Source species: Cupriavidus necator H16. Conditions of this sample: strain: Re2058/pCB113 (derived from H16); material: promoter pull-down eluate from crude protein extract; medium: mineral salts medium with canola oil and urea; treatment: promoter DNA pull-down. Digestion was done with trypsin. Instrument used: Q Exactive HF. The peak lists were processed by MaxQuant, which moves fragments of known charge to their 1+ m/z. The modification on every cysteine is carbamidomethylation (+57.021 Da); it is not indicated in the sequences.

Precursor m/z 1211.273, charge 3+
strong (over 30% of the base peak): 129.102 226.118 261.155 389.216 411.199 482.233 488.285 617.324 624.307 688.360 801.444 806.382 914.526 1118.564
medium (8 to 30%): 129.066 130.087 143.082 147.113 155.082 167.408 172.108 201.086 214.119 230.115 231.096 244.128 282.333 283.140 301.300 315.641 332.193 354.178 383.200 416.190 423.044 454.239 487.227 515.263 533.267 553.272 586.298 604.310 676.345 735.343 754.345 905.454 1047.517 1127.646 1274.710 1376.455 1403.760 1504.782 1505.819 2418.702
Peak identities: int GA 129.066 | y1-H2O 129.102 | y1-NH3 130.087 | int AA 143.082 | y1 147.113 | int PG 155.082 | int AE 201.086 | int NV 214.119 | int APG 226.118 | int QT 230.115 | int TE 231.096 | y2-NH3 244.128 | y2 261.155 | int PGAG 283.140 | y3 332.193 | y4 389.216 | int PGAGGA 411.199 | y5 488.285 | b6-H2O 515.263 | b6 533.267 | b7-H2O 586.298 | b7 604.310 | y6 617.324 | y7 688.360 | b8 735.343 | y8 801.444 | b9 806.382 | b10 905.454 | y9 914.526 | b12 1047.517 | b13 1118.564 | y11 1127.646 | y12 1274.710 | y13 1403.760 | y14 1504.782
Best hit: FGVSAAAMAVAAAPGAGGAAAAEEQTEFNVILAEVGANK 99%
Mods: none
Monoisotopic mass: 3630.7988 Da
Cleavages seen: 20 of 38
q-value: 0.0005
Source protein: Large ribosomal subunit protein bL12 (rplL, Q0K605)
Location: 31-69
Organism: Cupriavidus necator
Residues whose order the peaks leave open: F1-A6, P14-Q25, N29-V30